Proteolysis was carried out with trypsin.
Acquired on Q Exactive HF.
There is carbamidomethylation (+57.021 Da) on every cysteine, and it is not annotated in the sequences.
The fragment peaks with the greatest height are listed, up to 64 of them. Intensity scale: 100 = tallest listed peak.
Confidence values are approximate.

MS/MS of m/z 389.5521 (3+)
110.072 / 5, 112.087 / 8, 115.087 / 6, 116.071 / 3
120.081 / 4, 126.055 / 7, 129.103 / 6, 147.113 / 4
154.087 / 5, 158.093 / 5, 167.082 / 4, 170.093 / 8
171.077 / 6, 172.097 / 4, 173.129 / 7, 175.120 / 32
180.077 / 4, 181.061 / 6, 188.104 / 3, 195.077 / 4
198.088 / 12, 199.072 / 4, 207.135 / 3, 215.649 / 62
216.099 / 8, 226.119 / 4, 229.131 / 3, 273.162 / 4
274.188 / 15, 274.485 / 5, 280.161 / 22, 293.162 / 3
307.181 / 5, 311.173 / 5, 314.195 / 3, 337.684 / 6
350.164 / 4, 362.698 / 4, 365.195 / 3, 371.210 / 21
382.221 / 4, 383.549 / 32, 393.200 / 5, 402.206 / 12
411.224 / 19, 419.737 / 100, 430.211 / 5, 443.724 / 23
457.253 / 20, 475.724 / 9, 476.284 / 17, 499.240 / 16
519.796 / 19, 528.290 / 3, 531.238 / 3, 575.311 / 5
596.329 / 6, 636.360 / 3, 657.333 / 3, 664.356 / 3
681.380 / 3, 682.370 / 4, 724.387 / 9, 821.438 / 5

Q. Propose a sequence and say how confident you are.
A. QSLPQRPNAR
Certainty: confident

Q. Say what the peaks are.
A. 175.12 is y1, 457.25 is y4, 229.13 is y4^2+, 307.18 is y5^2+, 371.21 is y6^2+, 419.74 is y7^2+, 280.16 is y7^3+, 476.28 is y8^2+, 519.80 is y9^2+, 216.10 is b2, 158.09 is y1-NH3, 596.33 is y5-NH3, 724.39 is y6-NH3, 362.70 is y6-NH3^2+, 821.44 is y7-NH3, 411.22 is y7-NH3^2+, 198.09 is b2-H2O, 199.07 is b2-NH3, 311.17 is b3-H2O, 188.10 is a2, 383.55 is p-H2O^3+, 226.12 is PQ internal, 382.22 is PQR internal, 664.36 is PQRPNA internal, 112.09 is immonium R-NH3